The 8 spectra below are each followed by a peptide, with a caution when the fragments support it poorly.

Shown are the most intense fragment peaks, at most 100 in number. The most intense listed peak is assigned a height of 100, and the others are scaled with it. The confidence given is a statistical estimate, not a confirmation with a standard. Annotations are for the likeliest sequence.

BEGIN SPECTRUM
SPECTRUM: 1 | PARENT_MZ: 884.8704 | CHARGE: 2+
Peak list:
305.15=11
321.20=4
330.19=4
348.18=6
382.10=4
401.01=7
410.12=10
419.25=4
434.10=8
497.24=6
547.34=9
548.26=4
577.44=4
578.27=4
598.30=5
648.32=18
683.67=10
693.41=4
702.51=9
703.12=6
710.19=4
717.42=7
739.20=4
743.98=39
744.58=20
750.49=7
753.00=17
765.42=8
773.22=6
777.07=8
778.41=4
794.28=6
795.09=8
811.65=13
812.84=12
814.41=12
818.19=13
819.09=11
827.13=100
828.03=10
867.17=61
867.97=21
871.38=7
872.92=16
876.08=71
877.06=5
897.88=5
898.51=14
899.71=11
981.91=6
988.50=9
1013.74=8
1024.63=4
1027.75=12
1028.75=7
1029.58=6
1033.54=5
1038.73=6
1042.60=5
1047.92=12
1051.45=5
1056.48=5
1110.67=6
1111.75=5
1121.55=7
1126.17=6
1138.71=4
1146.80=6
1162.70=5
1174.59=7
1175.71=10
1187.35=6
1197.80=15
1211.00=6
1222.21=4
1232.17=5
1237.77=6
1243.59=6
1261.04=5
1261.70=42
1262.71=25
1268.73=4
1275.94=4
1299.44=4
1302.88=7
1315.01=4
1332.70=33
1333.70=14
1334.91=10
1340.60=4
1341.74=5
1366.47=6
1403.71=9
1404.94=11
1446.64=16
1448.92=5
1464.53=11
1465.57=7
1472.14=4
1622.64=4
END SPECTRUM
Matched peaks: 305.15 [y3], 348.18 [b3-H2O], 410.12 [b5-H3PO4], 419.25 [b4-H2O], 497.24 [b6-H3PO4], 547.34 [y5], 548.26 [y5 isotope], 648.32 [y6], 702.51 [y13++], 743.98 [y14-H2O++], 753.00 [y14++], 773.22 [b8-H3PO4], 811.65 [y7], 871.38 [b8], 876.08 [p-H2O++], 898.51 [y8], 1027.75 [y9], 1028.75 [y9 isotope], 1121.55 [b10], 1174.59 [y10], 1237.77 [b12-H3PO4], 1243.59 [y11-H2O], 1261.70 [y11], 1262.71 [y11 isotope], 1332.70 [y12], 1333.70 [y12 isotope], 1403.71 [y13], 1446.64 [b13-H2O], 1464.53 [b13], 1465.57 [b13 isotope], 1622.64 [b15]
Peptide: S[+79.9663]PTAASM[+15.9949]ESYTLEGTK
Posterior probability: 95%

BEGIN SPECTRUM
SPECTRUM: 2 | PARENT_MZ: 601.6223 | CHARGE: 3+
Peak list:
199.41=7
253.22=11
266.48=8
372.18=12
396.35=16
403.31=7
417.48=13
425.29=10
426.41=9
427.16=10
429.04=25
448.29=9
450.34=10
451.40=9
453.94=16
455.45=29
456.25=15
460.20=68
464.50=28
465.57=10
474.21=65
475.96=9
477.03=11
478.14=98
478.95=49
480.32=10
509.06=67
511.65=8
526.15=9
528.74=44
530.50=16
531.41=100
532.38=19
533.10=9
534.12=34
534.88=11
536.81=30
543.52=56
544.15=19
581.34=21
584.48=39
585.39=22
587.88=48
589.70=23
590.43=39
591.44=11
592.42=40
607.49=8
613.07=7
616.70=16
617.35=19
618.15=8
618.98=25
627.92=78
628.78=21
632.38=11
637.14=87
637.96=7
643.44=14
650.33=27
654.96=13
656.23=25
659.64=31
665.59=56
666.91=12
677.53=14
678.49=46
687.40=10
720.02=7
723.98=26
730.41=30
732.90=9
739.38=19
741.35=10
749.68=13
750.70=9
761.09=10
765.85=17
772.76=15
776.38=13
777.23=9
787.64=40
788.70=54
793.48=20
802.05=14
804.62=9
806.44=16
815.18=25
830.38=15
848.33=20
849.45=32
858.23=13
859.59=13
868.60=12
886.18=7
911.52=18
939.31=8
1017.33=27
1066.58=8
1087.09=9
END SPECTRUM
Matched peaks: 266.48 [y5++], 417.48 [y3], 460.20 [b10-H3PO4++], 474.21 [y4], 478.14 [y11++], 509.06 [b10++], 528.74 [y12++], 531.41 [y5], 532.38 [y5 isotope], 587.88 [b14-H3PO4++], 613.07 [y14++], 632.38 [b6-H2O], 637.14 [b14++], 650.33 [b6], 665.59 [b15++], 730.41 [y8], 787.64 [y9], 815.18 [b18++], 830.38 [b8-H2O], 848.33 [b8]
Peptide: GRSPT[+79.9663]APTPAGGAAGGLER
Posterior probability: 50%
Not ruled out: GRS[+79.9663]PTAPTPAGGAAGGLER (prob. 40%); GRSPTAPT[+79.9663]PAGGAAGGLER (prob. 5%)
Too few site-determining ions to place the modification firmly.

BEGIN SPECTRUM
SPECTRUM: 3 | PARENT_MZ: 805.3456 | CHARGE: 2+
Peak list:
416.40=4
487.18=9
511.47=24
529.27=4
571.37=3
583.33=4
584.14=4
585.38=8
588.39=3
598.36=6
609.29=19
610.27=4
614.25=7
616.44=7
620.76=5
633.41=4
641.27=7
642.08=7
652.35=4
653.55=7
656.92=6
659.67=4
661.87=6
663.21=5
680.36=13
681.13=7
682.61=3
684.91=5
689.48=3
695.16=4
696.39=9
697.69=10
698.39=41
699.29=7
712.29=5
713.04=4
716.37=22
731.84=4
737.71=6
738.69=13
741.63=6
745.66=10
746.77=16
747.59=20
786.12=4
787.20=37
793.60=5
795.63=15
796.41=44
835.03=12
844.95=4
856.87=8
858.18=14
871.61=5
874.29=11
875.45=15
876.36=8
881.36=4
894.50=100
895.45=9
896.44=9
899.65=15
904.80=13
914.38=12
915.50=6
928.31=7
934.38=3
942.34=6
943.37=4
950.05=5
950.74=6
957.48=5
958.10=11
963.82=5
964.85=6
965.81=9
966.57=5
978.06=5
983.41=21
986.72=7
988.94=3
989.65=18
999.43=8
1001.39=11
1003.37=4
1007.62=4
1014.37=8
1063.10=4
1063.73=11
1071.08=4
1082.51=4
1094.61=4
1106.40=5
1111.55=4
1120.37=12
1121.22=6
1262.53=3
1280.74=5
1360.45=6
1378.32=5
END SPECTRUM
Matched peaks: 598.36 [y6-H3PO4], 609.29 [y5], 610.27 [y5 isotope], 696.39 [y6], 698.39 [b9-H2O or y16-H3PO4++], 716.37 [b9], 894.50 [y8], 895.45 [y8 isotope], 896.44 [b11-H2O], 914.38 [b11], 915.50 [b11 isotope], 983.41 [b12-H2O], 1001.39 [b12], 1094.61 [y10]
Peptide: DDGGGGGSLPTSPS[+79.9663]IGR
Posterior probability: 90%
Not ruled out: DDGGGGGSLPTS[+79.9663]PSIGR (prob. 10%)
Too few site-determining ions to place the modification firmly.

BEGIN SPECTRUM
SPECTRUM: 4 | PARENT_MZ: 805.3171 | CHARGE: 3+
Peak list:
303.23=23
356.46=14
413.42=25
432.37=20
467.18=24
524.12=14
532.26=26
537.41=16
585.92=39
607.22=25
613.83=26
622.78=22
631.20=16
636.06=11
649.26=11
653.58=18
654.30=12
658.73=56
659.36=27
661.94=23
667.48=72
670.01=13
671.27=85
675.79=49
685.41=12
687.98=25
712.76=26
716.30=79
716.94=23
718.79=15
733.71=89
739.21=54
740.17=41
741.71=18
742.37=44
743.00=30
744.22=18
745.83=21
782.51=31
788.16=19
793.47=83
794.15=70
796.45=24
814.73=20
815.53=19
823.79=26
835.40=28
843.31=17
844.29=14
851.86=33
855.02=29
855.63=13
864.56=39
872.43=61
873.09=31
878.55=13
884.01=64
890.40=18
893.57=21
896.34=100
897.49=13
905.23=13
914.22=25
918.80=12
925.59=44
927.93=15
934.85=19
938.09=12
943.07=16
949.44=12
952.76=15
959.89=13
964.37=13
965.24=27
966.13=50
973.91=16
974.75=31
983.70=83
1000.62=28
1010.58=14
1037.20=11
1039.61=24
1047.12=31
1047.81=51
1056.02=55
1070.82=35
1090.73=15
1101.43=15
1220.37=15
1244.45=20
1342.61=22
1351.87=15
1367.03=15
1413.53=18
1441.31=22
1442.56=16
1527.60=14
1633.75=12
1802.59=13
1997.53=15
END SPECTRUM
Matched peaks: 303.23 [y2], 467.18 [b4], 524.12 [b5], 532.26 [y4], 585.92 [y11++], 613.83 [b13-H2O++], 622.78 [b13++], 631.20 [y5], 659.36 [y12++], 667.48 [y14-H3PO4++], 671.27 [b6], 687.98 [y13++], 716.30 [y14++], 743.00 [b16-H3PO4++], 843.31 [b19-H3PO4++], 872.43 [y18++], 896.34 [b9], 897.49 [b9 isotope], 925.59 [y20-H3PO4++], 974.75 [y20++], 1056.02 [y21++], 1244.45 [b13]
Peptide: SSEYGM[+15.9949]GPASGGM[+15.9949]NGS[+79.9663]GGSVTQQR
Posterior probability: 80%
Not ruled out: SSEYGM[+15.9949]GPASGGM[+15.9949]NGSGGS[+79.9663]VTQQR (prob. 20%)
Too few site-determining ions to place the modification firmly.

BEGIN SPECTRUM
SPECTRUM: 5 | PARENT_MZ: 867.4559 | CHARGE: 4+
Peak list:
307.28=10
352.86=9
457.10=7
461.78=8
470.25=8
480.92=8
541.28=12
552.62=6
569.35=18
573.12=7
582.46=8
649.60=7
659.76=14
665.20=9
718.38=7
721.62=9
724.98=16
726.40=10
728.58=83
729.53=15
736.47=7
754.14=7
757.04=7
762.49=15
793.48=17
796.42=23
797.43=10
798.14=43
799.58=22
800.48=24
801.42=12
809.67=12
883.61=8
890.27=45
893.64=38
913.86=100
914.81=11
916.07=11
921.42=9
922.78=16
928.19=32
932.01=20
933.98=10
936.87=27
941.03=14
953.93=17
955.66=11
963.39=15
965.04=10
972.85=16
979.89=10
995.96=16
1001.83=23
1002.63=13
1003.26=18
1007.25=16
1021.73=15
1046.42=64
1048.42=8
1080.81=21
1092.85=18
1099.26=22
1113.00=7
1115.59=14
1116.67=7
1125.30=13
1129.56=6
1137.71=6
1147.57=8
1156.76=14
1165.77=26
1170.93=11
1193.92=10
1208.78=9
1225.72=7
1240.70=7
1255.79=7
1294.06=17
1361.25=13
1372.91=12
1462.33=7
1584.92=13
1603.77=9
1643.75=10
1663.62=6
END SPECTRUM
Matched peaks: 728.58 [y6], 729.53 [y6 isotope], 762.49 [y15++], 798.14 [y16++], 799.58 [y7], 893.64 [b20++], 928.19 [b21-H2O++], 972.85 [b22++], 1046.42 [b23++], 1048.42 [y22++], 1080.81 [y10], 1137.71 [y11], 1156.76 [b26-H2O++], 1165.77 [b26++], 1193.92 [b28-H3PO4++], 1208.78 [y12], 1361.25 [b31-H2O++], 1372.91 [b15]
Peptide: LLPLVAGSGS[+79.9663]PASAASALAASAM[+15.9949]PAAGPLAAPELTLR
Posterior probability: 60%
Not ruled out: LLPLVAGS[+79.9663]GSPASAASALAASAM[+15.9949]PAAGPLAAPELTLR (prob. 10%); LLPLVAGSGSPAS[+79.9663]AASALAASAM[+15.9949]PAAGPLAAPELTLR (prob. 10%); LLPLVAGSGSPASAAS[+79.9663]ALAASAM[+15.9949]PAAGPLAAPELTLR (prob. 5%)
Too few site-determining ions to place the modification firmly.

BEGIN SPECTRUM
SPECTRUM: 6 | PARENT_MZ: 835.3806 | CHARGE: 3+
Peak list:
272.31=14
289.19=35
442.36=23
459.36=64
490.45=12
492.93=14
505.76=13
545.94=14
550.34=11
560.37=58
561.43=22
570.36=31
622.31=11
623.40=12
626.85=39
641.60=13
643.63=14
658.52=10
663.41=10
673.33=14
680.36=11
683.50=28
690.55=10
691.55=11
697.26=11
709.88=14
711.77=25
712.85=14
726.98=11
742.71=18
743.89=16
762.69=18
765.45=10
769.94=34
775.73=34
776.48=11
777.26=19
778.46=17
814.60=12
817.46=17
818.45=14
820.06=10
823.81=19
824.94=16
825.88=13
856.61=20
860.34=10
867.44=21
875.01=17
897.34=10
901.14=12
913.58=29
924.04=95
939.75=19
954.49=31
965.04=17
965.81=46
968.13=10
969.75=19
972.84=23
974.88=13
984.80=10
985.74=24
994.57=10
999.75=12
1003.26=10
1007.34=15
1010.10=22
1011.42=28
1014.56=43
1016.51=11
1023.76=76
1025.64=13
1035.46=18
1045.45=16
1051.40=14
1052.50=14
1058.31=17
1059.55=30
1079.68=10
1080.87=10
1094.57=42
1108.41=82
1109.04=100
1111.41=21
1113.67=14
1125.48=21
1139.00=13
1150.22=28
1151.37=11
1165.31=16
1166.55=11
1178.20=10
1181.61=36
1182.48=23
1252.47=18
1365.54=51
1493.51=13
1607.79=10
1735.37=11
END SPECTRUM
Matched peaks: 289.19 [y2], 459.36 [y4], 560.37 [y5], 561.43 [y5 isotope], 570.36 [y12++], 626.85 [y13++ or b13++], 673.33 [y6], 680.36 [b8-NH3], 683.50 [b14++], 726.98 [b17-H3PO4++], 775.73 [b17++], 897.34 [y8], 913.58 [y10-H3PO4], 924.04 [b21-H3PO4++], 954.49 [y9], 994.57 [y20-H2O++ or y10-NH3], 1003.26 [b23-H3PO4++ or y20++], 1011.42 [y10], 1014.56 [b22-H2O++], 1023.76 [b22++], 1051.40 [b11-NH3], 1059.55 [b24-H3PO4++], 1108.41 [b24++], 1181.61 [b12], 1182.48 [b12 isotope], 1365.54 [b14], 1607.79 [b18]
Peptide: NAAGQGPTGS[+79.9663]FIALGAGGGS[+79.9663]ITGINR
Posterior probability: 85%
Not ruled out: NAAGQGPT[+79.9663]GSFIALGAGGGS[+79.9663]ITGINR (prob. 15%)
Too few site-determining ions to place the modification firmly.

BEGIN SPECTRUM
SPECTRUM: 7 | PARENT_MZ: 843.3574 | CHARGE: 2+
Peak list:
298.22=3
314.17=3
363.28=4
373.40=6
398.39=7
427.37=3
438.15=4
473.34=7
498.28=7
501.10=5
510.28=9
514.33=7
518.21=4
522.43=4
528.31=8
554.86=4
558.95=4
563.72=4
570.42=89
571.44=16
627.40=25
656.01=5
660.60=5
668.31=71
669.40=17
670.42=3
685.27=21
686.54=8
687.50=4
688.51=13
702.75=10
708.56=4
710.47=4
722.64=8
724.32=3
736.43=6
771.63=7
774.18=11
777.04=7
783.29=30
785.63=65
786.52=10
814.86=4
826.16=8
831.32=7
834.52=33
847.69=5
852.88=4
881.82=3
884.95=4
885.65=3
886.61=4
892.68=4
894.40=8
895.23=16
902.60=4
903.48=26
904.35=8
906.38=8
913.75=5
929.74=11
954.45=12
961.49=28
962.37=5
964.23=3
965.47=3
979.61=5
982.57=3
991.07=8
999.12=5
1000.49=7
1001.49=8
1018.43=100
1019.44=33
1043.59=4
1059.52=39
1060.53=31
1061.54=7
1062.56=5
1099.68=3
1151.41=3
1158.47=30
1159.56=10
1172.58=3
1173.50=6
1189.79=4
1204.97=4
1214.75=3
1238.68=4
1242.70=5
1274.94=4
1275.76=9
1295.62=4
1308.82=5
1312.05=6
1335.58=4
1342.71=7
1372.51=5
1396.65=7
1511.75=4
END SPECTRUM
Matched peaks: 314.17 [b3], 473.34 [y5-H3PO4], 510.28 [b5-H2O], 514.33 [y4], 528.31 [b5], 570.42 [y6-H3PO4], 571.44 [y6-H3PO4 isotope], 627.40 [b6], 668.31 [y6], 669.40 [y6 isotope], 685.27 [y7-H3PO4], 783.29 [y7], 834.52 [p-H2O++], 894.40 [y8-H2O], 903.48 [b8], 904.35 [b8 isotope], 961.49 [y9-H3PO4], 962.37 [y9-H3PO4 isotope], 1000.49 [b9-H2O], 1018.43 [b9], 1019.44 [b9 isotope], 1059.52 [y9], 1158.47 [y10], 1172.58 [b11], 1342.71 [b13-H3PO4], 1372.51 [y12], 1511.75 [b14]
Peptide: LAEDVVM[+15.9949]EDPGS[+79.9663]TAR
Posterior probability: 50%
Not ruled out: LAEDVVM[+15.9949]EDPGST[+79.9663]AR (prob. 50%)
Too few site-determining ions to place the modification firmly.

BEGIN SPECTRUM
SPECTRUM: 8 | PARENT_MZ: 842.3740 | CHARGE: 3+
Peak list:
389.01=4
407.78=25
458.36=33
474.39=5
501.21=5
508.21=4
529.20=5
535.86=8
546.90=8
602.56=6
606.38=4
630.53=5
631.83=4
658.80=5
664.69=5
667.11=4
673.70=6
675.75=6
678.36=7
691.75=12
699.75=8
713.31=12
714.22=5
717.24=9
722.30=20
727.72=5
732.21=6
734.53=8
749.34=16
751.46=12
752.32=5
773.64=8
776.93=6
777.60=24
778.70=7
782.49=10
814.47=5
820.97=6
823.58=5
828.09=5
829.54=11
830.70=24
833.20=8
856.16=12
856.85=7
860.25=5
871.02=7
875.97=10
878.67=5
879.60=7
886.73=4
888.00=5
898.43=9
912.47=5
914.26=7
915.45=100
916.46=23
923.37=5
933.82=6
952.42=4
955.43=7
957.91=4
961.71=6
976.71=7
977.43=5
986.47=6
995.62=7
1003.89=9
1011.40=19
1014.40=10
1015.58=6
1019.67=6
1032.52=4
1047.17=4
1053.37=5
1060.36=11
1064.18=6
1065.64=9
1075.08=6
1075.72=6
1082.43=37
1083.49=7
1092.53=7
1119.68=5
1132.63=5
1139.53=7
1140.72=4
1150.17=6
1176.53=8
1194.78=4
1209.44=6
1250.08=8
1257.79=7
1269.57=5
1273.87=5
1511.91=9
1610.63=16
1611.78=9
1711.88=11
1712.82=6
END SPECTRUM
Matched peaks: 389.01 [b3], 407.78 [y6++], 458.36 [y7++], 691.75 [b13++], 713.31 [y12-H2O++], 717.24 [y5], 722.30 [y12++], 751.46 [b7], 752.32 [b7 isotope], 856.16 [b16++], 888.00 [y15++], 898.43 [b8 or y7-NH3], 915.45 [y7], 923.37 [y16++], 995.62 [y18++], 1011.40 [b9], 1014.40 [y8], 1015.58 [y8 isotope], 1082.43 [b10], 1092.53 [b20++], 1139.53 [b11], 1140.72 [b11 isotope], 1610.63 [b15], 1611.78 [b15 isotope], 1711.88 [b16], 1712.82 [b16 isotope]
Peptide: IC[+57.0215]DFGSAM[+15.9949]LAGENEVTPYLVS[+79.9663]R
Posterior probability: 60%
Not ruled out: IC[+57.0215]DFGSAM[+15.9949]LAGENEVT[+79.9663]PYLVSR (prob. 25%); IC[+57.0215]DFGSAM[+15.9949]LAGENEVTPY[+79.9663]LVSR (prob. 10%)
Too few site-determining ions to place the modification firmly.

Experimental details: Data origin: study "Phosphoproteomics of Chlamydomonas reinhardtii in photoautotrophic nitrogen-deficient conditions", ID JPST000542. The protein sample was treated with trypsin for digestion. Mass spectrometer used: LTQ Orbitrap. Fragment m/z values are accurate only to about 0.5.